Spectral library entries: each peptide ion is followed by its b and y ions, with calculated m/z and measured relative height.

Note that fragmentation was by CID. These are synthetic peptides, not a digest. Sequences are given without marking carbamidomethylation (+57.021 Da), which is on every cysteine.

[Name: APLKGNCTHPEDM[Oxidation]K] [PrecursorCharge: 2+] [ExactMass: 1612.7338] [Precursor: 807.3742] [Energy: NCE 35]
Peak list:
#1 282.181 41 = b3
#2 294.148 349 = y2
#3 409.175 120 = y3
#4 410.276 64 = b4
#5 437.192 8 = y7++
#6 467.298 39 = b5
#7 490.243 9 = b9++
#8 517.208 7 = y8++
#9 538.218 8 = y4
#10 581.341 46 = b6
#11 602.740 36 = y10++
#12 603.290 27 = b11++
#13 635.271 865 = y5
#14 660.804 148 = b12++
#15 666.787 247 = y11++
#16 723.329 112 = y12++
#17 734.321 151 = b13++
#18 741.371 60 = b7
#19 772.329 193 = y6
#20 842.419 84 = b8
#21 873.377 54 = y7
#22 979.478 999 = b9
#23 1033.408 59 = y8
#24 1076.531 60 = b10
#25 1147.451 45 = y9
#26 1204.472 343 = y10
#27 1205.573 342 = b11
#28 1320.600 776 = b12
#29 1332.567 38 = y11
#30 1445.651 20 = y12

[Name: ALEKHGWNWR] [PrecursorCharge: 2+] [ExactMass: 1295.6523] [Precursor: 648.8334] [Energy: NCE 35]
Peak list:
#1 185.128 21 = b2
#2 290.166 19 = b5++
#3 314.171 61 = b3
#4 361.198 42 = y2
#5 428.204 210 = y6++
#6 442.266 54 = b4
#7 475.241 95 = y3
#8 492.252 198 = y7++
#9 556.773 180 = y8++
#10 613.315 194 = y9++
#11 636.346 168 = b6
#12 661.320 100 = y4
#13 718.342 513 = y5
#14 822.426 46 = b7
#15 855.401 999 = y6
#16 936.469 49 = b8
#17 983.496 53 = y7
#18 1112.538 30 = y8
#19 1122.548 57 = b9

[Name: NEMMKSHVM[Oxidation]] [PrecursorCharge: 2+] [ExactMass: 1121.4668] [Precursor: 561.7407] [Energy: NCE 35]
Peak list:
#1 166.053 324 = y1
#2 244.093 199 = b2
#3 245.110 29 = y4++
#4 265.122 136 = y2
#5 309.157 13 = y5++
#6 361.154 27 = b6++
#7 375.133 249 = b3
#8 402.181 81 = y3
#9 429.683 215 = b7++
#10 440.198 357 = y7++
#11 479.218 999 = b8++
#12 489.213 290 = y4
#13 504.719 620 = y8++
#14 506.174 224 = b4
#15 617.308 254 = y5
#16 634.269 20 = b5
#17 721.301 63 = b6
#18 748.348 350 = y6
#19 858.360 173 = b7
#20 879.389 417 = y7
#21 957.428 698 = b8
#22 1008.431 5 = y8

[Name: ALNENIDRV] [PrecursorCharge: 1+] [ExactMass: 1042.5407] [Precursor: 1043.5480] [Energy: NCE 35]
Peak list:
#1 299.171 10 = b3
#2 389.214 29 = y3
#3 428.214 37 = b4
#4 502.298 72 = y4
#5 542.257 99 = b5
#6 616.341 999 = y5
#7 655.341 180 = b6
#8 745.384 121 = y6
#9 770.368 47 = b7
#10 859.427 111 = y7
#11 926.469 667 = b8
#12 972.511 56 = y8

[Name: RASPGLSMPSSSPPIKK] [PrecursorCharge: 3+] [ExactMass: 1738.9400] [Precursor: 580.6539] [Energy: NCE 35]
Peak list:
#1 228.146 15 = b2
#2 235.130 8 = b5++
#3 243.176 9 = y4++
#4 275.208 20 = y2
#5 291.672 43 = b6++
#6 291.702 43 = y5++
#7 315.178 25 = b3
#8 335.188 87 = b7++
#9 335.218 87 = y6++
#10 378.734 30 = y7++
#11 388.292 10 = y3
#12 400.708 34 = b8++
#13 412.230 4 = b4
#14 422.250 11 = y8++
#15 449.234 53 = b9++
#16 469.252 84 = b5
#17 470.777 939 = y9++
#18 485.345 39 = y4
#19 492.750 26 = b10++
#20 536.266 135 = b11++
#21 536.297 135 = y10++
#22 582.336 1 = b6
#23 582.397 1 = y5
#24 628.309 15 = b13++
#25 636.355 5 = y12++
#26 664.866 9 = y13++
#27 669.368 675 = b7
#28 669.429 675 = y6
#29 676.835 30 = b14++
#30 713.392 14 = y14++
#31 733.377 24 = b15++
#32 756.461 217 = y7
#33 792.427 14 = y16++
#34 797.424 26 = b16++
#35 800.408 999 = b8
#36 843.493 153 = y8
#37 897.461 4 = b9
#38 940.546 734 = y9
#39 984.493 22 = b10
#40 1071.525 25 = b11
#41 1071.587 25 = y10
#42 1158.557 53 = b12
#43 1158.619 53 = y11
#44 1328.724 1 = y13
#45 1352.663 1 = b14
#46 1465.747 6 = b15